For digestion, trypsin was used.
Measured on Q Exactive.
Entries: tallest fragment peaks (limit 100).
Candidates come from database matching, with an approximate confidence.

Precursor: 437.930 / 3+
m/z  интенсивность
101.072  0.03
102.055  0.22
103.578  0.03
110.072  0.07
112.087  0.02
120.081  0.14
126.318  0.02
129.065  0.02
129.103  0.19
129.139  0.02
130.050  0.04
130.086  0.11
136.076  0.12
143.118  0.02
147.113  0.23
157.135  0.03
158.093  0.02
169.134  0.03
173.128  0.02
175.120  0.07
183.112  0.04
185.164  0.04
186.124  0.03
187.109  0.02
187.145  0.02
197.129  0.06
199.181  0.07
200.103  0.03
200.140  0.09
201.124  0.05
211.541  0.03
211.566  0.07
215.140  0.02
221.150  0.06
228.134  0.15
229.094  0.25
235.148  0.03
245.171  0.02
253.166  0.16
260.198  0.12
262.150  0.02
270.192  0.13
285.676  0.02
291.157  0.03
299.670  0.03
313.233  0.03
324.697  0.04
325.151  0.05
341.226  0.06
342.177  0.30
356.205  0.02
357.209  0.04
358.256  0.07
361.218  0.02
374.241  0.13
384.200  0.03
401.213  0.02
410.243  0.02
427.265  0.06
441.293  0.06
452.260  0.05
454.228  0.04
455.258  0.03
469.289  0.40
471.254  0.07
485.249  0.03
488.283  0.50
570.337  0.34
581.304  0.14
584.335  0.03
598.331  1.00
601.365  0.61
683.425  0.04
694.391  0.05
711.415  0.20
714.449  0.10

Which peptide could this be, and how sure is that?
IRAQELINNLK
Confidence in the match: high
Other candidates: none found

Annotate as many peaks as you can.
ion	m/z
imm Q	101.072
imm E	102.055
imm R-NH3	112.087
y1-H2O	129.103
y1-NH3	130.086
y1	147.113
internal AQ	200.103
internal IN-CO	200.140
internal IN	228.134
internal NN	229.094
b4++	235.148
b2-NH3	253.166
y2	260.198
b2	270.192
b5-NH3++	291.157
b5++	299.670
a3	313.233
b3	341.226
internal INN	342.177
internal RAQ	356.205
y3-NH3	357.209
y3	374.241
a4	441.293
b4-NH3	452.260
internal LINN	455.258
b4	469.289
y4-NH3	471.254
internal RAQE	485.249
y4	488.283
a5	570.337
b5-NH3	581.304
y5-NH3	584.335
b5	598.331
y5	601.365
a6	683.425
b6-NH3	694.391
b6	711.415
y6	714.449

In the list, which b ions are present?
b2, b3, b4, b5 and b6.

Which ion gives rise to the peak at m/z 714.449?
m/z 714.449 is y6: the last 6 residues (LINNLK), charge 1+.

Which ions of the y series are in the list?
y1, y2, y3, y4, y5 and y6.

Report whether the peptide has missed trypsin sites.
The missed-cleavage count is 1, with no cut after R2.